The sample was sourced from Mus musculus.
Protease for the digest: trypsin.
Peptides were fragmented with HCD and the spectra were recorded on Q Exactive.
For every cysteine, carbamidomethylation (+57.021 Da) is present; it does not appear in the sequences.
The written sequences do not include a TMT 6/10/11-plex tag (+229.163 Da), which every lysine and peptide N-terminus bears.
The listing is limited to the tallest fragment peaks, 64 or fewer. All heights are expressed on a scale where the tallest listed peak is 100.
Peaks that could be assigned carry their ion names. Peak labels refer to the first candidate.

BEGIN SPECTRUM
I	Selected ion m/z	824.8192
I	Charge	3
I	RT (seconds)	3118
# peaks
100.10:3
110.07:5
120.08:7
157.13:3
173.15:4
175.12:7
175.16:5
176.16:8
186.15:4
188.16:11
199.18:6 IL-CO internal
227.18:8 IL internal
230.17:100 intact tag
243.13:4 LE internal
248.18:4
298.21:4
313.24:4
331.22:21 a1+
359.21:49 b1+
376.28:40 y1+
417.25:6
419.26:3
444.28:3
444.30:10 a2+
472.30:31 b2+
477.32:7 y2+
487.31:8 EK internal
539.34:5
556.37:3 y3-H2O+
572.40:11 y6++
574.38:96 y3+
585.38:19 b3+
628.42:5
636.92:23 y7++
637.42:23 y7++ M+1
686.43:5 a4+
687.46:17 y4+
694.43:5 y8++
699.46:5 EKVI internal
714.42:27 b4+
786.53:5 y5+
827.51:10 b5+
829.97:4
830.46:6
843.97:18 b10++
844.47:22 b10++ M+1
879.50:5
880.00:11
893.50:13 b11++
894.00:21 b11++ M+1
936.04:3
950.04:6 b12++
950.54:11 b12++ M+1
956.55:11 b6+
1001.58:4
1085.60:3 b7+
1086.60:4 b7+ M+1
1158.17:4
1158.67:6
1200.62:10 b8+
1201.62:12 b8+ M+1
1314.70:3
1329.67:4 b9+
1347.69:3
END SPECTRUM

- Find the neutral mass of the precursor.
  Using (m/z − 1.00728) × 3, the mass is 2471.436 Da.

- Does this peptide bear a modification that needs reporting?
  No modifications to list.

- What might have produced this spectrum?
  - EILELEEDEKVIPTK - almost certain, 99%

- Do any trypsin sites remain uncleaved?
  It contains 1, located after K10.